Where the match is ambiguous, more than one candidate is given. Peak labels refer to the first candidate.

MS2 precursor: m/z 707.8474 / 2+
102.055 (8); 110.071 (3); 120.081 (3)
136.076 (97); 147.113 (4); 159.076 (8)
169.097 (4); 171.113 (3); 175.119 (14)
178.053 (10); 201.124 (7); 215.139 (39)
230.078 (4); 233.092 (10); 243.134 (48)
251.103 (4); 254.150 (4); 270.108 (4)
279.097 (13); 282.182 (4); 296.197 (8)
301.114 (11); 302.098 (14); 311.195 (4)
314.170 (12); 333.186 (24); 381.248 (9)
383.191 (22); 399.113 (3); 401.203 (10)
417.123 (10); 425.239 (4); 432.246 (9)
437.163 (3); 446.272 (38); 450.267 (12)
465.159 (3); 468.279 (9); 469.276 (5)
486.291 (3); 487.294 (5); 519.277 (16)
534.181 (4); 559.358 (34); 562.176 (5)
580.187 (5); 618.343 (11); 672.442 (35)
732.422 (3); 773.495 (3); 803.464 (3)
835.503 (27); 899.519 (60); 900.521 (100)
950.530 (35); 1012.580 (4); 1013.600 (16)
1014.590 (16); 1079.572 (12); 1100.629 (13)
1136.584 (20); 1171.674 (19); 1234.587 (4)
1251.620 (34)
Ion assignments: {"E immonium": 102.06, "Y immonium": 136.08, "int. SA": 159.08, "y1": 175.12, "int. LS": 201.12, "a2": 251.10, "b2": 279.10, "int. N(+0.98)GE": 302.10, "y3": 333.19, "int. N(+0.98)GED": 417.12, "a4": 437.16, "y4": 446.27, "b4": 465.16, "y5": 559.36, "b5-H2O": 562.18, "b5": 580.19, "y6": 672.44, "y7": 835.50, "y8": 950.53, "y9": 1079.57, "y10": 1136.58, "y11-NH3": 1234.59, "y11": 1251.62}
Candidate peptides:
  YN(+0.98)GEDYLILSAR: 99%
PTMs: deamidation on N2
Chemical formula: C63H95N15O22
Monoisotopic mass: 1413.6776 Da
Backbone bonds with an ion: 10 of 11
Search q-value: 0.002
Source protein: Co-chaperonin GroES (groES, A0A9R0U660)
Protein positions: 79-90
Species: Amycolatopsis mediterranei
Observed mass: 1413.680 Da

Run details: Sample source (organism): Amycolatopsis mediterranei S699. Recorded for this sample: material: cells. Protein cleavage by trypsin. MS used: Q Exactive.